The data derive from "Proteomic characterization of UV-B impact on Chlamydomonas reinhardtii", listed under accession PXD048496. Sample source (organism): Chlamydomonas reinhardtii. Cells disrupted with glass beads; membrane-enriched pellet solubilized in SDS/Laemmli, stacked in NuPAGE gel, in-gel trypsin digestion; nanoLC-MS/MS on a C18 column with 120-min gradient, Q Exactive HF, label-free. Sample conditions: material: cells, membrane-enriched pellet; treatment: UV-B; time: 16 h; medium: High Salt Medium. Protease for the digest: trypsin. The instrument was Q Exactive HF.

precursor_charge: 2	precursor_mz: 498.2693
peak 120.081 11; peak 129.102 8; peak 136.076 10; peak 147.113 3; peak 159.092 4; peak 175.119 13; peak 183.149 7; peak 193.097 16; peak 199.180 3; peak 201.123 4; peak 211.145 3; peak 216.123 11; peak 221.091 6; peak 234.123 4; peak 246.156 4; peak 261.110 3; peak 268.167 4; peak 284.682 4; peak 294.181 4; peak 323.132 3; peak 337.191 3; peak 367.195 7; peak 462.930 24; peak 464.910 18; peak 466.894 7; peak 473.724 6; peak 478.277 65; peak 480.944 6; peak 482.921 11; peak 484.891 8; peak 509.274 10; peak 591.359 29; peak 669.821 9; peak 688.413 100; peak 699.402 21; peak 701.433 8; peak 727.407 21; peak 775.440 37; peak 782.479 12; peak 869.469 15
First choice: GYSPIGFVR - 99%
PTMs: none
Chemical formula: C47H70N12O12
Backbone bonds with an ion: 5 of 8
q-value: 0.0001
Precursor neutral mass: 994.524 Da
Order taken from the database: G1-Y2, G6-V8
Peaks accounted for: 688.413 -> y6+; 478.277 -> y4+; 775.440 -> y7+; 591.359 -> y5+; 193.097 -> a2+; 175.119 -> y1+; 120.081 -> F immonium; 136.076 -> Y immonium; 183.149 -> internal PI-CO; 221.091 -> b2+; 268.167 -> internal PIG; 211.145 -> internal PI